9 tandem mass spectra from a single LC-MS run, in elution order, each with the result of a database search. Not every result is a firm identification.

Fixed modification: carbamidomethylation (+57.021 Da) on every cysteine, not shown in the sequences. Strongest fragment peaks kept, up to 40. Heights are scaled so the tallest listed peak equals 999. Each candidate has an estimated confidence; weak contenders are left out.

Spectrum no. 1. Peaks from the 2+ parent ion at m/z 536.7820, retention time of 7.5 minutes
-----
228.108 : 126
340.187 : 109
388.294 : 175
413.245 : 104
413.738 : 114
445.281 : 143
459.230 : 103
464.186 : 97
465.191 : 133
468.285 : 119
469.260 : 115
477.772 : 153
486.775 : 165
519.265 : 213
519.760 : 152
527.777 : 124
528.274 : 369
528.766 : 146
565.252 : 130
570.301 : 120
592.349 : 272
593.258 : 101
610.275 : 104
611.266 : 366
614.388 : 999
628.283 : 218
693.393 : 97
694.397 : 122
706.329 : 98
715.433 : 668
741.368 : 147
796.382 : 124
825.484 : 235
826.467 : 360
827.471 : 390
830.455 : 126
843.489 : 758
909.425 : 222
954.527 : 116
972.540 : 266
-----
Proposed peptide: QNHTFIANK (prob. 99%)
Fragment assignments:
445.28: y4
592.35: y5
693.39: y6
830.46: y7
628.28: b5
741.37: b6
464.19: b4-17
610.28: b5-18
611.27: b5-17
909.43: b8-17
527.78: p-18^2
528.27: p-17^2

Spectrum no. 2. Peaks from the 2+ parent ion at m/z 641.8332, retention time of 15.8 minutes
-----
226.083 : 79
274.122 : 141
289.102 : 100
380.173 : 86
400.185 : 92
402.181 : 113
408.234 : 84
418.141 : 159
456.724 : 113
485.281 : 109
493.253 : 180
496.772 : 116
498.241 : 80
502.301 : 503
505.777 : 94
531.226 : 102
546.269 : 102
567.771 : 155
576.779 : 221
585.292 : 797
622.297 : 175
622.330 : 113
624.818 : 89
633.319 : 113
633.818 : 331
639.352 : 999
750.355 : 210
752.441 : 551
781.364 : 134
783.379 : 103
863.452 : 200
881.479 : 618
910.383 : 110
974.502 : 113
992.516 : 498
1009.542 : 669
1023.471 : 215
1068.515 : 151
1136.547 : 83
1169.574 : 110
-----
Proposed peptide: LCQELHNQLK (prob. 99%)
Fragment assignments:
502.30: y4
639.35: y5
752.44: y6
881.48: y7
1009.54: y8
1169.57: y9
585.29: y9^2
274.12: b2
402.18: b3
531.23: b4
781.36: b6
1023.47: b8
1136.55: b9
485.28: y4-17
622.33: y5-17
992.52: y8-17
576.78: y9-17^2
633.32: p-17^2
418.14: internal CQE
493.25: internal LHNQ

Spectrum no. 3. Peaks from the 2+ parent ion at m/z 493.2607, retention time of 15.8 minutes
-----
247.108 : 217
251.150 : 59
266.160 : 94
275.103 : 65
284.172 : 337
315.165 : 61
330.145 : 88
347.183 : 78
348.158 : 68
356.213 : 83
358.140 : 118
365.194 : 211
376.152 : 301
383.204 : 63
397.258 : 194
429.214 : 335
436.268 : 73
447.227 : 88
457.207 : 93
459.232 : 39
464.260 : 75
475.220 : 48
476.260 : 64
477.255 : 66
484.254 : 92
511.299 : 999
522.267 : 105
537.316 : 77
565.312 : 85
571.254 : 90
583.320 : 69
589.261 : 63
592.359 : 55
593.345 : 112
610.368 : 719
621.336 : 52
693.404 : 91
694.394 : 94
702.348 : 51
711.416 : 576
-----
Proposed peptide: (pyro)-EYTVNLHK (prob. 75%); or anything else (prob. 25%)
Fragment assignments:
284.17: y2
397.26: y3
511.30: y4
610.37: y5
711.42: y6
356.21: y6^2
275.10: b2
376.15: b3
475.22: b4
589.26: b5
702.35: b6
266.16: y2-18
593.35: y5-17
693.40: y6-18
694.39: y6-17
358.14: b3-18
457.21: b4-18
571.25: b5-18
247.11: a2
348.16: a3
447.23: a4
484.25: p-18^2
251.15: internal LH
315.17: internal TVN
365.19: internal NLH
464.26: internal VNLH

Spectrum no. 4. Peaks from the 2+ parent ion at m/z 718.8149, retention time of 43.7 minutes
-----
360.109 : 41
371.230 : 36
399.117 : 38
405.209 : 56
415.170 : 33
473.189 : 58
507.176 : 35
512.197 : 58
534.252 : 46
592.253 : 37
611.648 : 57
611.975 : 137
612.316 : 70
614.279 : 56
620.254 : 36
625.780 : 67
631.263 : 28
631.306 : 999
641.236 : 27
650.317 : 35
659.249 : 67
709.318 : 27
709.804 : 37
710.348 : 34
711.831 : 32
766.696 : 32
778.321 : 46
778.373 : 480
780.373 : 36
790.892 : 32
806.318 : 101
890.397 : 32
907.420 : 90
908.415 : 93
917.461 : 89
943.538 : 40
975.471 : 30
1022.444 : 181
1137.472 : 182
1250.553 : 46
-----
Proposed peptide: no confident match

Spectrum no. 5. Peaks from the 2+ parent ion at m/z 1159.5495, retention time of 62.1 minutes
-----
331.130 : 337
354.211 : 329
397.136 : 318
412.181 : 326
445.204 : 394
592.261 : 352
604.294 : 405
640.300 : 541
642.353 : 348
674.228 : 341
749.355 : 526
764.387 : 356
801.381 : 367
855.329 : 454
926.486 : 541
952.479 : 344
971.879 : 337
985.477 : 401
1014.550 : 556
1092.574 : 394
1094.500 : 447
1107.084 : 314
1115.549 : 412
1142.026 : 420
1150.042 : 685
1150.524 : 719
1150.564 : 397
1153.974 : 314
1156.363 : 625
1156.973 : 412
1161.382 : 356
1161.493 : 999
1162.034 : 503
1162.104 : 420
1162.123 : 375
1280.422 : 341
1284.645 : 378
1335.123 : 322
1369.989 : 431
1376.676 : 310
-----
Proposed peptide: LPNAEHSCAGHEISLFFTMR picked at isotope +1 (prob. 30%); or LPNAEHSCAGHEISIFFTMR picked at isotope +1 (prob. 30%); or anything else (prob. 40%)
Leucine and isoleucine cannot be told apart here.
Fragment assignments, assuming the first:
1014.55: y8
749.36: b7
1150.04: p-18^2
1150.52: p-17^2

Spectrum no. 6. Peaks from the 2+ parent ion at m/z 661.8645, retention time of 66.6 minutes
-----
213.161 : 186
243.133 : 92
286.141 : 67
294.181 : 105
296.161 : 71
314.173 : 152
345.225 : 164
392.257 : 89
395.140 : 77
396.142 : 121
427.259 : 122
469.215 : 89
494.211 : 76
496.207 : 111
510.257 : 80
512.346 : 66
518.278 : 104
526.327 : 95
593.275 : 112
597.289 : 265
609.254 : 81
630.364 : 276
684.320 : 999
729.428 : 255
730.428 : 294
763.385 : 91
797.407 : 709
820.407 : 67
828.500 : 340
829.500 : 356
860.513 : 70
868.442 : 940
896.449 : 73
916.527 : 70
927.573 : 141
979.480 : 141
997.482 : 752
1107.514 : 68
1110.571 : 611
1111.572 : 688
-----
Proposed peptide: not identified

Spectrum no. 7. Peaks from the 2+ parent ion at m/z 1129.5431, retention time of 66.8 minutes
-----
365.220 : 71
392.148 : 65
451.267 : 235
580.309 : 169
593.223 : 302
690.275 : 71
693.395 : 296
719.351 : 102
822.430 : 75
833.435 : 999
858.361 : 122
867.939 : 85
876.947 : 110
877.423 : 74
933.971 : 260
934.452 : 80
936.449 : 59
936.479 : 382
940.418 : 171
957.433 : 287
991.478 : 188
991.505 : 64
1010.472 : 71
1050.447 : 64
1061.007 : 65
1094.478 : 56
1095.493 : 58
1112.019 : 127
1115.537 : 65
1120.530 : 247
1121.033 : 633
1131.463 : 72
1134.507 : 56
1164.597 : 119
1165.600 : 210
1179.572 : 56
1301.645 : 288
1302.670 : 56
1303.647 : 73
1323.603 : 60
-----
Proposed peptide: ATQN(deam)GKPCVHIDNEIEYLR (prob. 80%); or ATQ(deam)NGKPCVHIDNEIEYLR (prob. 10%)
Positional isomers that this scan does not fully resolve.
Fragment assignments, assuming the first:
451.27: y3
580.31: y4
693.40: y5
822.43: y6
936.48: y7
1164.60: y9
1301.65: y10
858.36: b8
957.43: b9
940.42: b9-17
1120.53: p-18^2
1121.03: p-17^2

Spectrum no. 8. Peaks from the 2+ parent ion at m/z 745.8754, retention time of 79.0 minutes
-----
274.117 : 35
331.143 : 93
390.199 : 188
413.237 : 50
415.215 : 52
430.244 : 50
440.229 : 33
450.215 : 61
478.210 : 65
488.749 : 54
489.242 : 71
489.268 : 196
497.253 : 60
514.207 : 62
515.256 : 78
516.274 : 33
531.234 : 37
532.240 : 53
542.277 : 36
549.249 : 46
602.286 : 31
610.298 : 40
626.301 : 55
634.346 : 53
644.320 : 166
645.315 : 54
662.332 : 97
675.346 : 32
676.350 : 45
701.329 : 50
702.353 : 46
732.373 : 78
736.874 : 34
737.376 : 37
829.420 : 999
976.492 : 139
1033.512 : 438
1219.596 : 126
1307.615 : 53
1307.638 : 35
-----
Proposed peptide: ALSWGFPGWVGEGK (prob. 99%)
Fragment assignments:
390.20: y4
489.27: y5
675.35: y6
732.37: y7
829.42: y8
415.22: y8^2
976.49: y9
488.75: y9^2
1033.51: y10
1219.60: y11
610.30: y11^2
515.26: b5
662.33: b6
440.23: b4-18
497.25: b5-18
644.32: b6-18
736.87: p-18^2
274.12: internal SW
331.14: internal SWG
478.21: internal SWGF
737.38: p-18^2 isotope

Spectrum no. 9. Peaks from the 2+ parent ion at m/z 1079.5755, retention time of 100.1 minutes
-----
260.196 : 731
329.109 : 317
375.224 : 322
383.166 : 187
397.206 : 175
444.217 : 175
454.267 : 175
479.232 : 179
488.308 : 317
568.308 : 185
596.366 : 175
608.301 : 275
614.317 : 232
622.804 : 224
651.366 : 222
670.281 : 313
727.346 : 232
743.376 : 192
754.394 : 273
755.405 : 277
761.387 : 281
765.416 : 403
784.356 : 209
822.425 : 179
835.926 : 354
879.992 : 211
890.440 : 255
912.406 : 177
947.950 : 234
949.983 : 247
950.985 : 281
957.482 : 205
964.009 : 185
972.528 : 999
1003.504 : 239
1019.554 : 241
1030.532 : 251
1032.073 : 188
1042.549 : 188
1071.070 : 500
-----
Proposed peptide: unassigned

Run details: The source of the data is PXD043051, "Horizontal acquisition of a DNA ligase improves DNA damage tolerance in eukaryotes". The sample is from Adineta vaga. The sample: material: whole animal soluble protein extract. The sample was digested using trypsin. Note that the instrument was timsTOF Pro.